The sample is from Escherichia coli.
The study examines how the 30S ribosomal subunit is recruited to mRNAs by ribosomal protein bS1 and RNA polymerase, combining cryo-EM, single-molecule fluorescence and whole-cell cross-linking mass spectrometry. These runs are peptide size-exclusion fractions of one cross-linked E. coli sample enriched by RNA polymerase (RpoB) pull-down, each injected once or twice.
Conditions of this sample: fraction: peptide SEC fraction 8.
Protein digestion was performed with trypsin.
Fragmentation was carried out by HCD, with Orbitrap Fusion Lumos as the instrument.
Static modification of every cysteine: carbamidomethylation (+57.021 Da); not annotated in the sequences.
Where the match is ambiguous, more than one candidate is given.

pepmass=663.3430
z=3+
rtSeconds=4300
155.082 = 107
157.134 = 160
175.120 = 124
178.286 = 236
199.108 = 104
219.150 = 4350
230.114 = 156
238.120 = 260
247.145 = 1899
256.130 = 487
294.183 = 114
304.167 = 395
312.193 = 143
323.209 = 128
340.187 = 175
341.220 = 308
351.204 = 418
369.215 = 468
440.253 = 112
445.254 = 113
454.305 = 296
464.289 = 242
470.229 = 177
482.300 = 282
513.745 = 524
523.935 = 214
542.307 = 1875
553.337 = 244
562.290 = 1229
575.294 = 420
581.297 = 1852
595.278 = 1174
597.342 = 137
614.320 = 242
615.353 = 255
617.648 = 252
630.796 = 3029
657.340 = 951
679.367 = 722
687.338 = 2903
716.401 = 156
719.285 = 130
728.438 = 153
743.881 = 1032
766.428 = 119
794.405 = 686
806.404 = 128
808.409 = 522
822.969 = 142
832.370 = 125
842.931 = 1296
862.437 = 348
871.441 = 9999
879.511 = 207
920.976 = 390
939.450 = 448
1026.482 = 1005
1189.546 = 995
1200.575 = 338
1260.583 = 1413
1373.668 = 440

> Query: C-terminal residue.
Arginine, written R.

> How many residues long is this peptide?
19 residues.

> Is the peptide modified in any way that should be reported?
No modification to report.

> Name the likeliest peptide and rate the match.
- FVGPTLIAYSMEHPGAAAR (very high, 99%)

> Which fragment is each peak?
871.441 is y17^2, 219.150 is a2, 630.796 is y12^2, 687.338 is y13^2, 247.145 is b2, 542.307 is y6, 581.297 is y17^3, 1260.583 is y12, 842.931 is y16^2, 562.290 is y16^3, 595.278 is y11^2, 743.881 is y14^2, 1026.482 is y10, 1189.546 is y11, 657.340 is parent-18^3, 679.367 is y7, 794.405 is y15^2, 513.745 is y10^2, 808.409 is y8, 256.130 is GPT internal, 369.215 is GPTL internal, 939.450 is y9, 1373.668 is y13, 304.167 is b3, 920.976 is y18^2, 862.437 is y17-18^2, 238.120 is GPT-18 internal, 615.353 is b6, 614.320 is y18^3, 470.229 is y9^2, 340.187 is y7^2, 728.438 is b7, 312.193 is PTL internal, 597.342 is b6-18, 175.120 is y1, 294.183 is PTL-18 internal, 445.254 is y5, 155.082 is GP internal, 199.108 is PT internal